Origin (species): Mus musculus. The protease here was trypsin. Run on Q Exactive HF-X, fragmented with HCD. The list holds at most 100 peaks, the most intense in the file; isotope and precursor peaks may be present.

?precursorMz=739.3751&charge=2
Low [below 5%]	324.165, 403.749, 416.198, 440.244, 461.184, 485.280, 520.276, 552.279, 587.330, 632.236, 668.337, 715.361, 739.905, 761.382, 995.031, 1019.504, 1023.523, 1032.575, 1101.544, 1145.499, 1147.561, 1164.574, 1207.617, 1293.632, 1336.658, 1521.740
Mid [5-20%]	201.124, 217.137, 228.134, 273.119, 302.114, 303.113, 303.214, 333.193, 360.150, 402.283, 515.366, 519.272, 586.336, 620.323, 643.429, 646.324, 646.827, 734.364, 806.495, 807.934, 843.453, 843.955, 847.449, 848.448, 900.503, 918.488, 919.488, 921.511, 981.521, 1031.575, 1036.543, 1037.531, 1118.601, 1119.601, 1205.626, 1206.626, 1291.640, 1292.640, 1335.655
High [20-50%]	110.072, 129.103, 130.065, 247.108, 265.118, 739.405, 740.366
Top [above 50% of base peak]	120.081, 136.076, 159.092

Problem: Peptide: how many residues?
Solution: 13 residues.

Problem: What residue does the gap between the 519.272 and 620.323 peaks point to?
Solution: Observed 101.051, residue mass 101.048, matched to threonine (T).

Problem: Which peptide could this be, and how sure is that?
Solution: SGQSSLALNTWWK, 99%

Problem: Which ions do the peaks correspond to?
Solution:
- 129.103: y1-H2O
- 159.092: imm. W
- 273.119: b3
- 333.193: y2
- 360.150: b4
- 519.272: y3
- 520.276: y3 13C
- 620.323: y4
- 734.364: y5
- 847.449: y6
- 848.448: y6 13C
- 918.488: y7
- 919.488: y7 13C
- 1031.575: y8
- 1032.575: y8 13C
- 1118.601: y9
- 1119.601: y9 13C
- 1205.626: y10
- 1206.626: y10 13C

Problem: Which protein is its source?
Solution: Protein Shroom4 (Shroom4, Q1W617), residues 684 to 696.

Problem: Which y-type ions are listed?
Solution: y2, y3, y4, y5, y6, y7, y8, y9 and y10.

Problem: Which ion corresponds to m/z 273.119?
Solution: m/z 273.119 represents b3, namely the first 3 residues (SGQ), charge 1+.